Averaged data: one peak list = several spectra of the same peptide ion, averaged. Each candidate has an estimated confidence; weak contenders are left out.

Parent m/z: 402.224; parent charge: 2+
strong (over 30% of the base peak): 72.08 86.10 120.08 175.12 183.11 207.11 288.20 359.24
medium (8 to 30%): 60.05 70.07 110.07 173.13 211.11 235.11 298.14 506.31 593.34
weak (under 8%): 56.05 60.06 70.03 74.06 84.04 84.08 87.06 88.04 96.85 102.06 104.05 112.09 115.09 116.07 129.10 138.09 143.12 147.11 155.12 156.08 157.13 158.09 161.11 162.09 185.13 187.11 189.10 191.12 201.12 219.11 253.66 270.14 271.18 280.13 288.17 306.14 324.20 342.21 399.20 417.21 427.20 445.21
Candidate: Q[-17.0265]VSFALR (0.99)
Modifications: cyclisation to pyroglutamate on Q1 | Formula: C37H58N10O10 | Calculated monoisotopic mass: 802.4337 Da | Bonds covered: 5 of 6 | Protein match: Dihydroxy-acid dehydratase (ilvD, P05791) | Residues: 588-594
Assigned peaks:
60.05: imm. S
72.08: imm. V
84.04: a1
86.10: imm. L/I
112.09: imm. R-NH3
120.08: imm. F
157.13: int. AL-CO
158.09: y1-NH3
175.12: y1
183.11: a2
185.13: int. AL
187.11: int. VS
191.12: int. FA-CO
207.11: int. SF-CO
211.11: b2
219.11: int. FA
235.11: int. SF
253.66: y4++
270.14: a3
271.18: y2-NH3
280.13: b3-H2O
288.20: y2
298.14: b3
306.14: int. SFA
342.21: y3-NH3
359.24: y3
417.21: a4
427.20: b4-H2O
445.21: b4
506.31: y4
593.34: y5

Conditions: This sample is of Escherichia coli origin. Dissociation method: HCD.